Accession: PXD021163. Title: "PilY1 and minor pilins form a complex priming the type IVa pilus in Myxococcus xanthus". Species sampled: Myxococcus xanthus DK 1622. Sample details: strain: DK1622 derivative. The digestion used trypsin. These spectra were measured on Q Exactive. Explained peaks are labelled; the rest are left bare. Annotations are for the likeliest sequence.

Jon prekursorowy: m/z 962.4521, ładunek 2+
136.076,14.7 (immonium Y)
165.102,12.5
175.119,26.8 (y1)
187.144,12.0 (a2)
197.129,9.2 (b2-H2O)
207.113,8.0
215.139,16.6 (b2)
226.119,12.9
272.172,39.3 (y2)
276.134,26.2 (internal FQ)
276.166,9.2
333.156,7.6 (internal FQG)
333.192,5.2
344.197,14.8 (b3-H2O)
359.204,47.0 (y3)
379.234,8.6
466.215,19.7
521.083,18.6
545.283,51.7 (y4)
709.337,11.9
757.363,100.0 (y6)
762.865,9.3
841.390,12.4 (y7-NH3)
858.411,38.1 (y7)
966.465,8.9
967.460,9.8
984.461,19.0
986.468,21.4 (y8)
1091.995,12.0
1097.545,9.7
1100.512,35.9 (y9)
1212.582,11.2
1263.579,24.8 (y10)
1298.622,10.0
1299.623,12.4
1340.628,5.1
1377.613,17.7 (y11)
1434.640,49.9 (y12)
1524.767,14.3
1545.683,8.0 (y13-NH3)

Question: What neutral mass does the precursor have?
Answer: The m/z less the proton mass (1.00728), all multiplied by 2, is 1922.890 Da.

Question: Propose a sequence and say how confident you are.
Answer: LTFQGNYNQTPDWSPR (prob. 99%)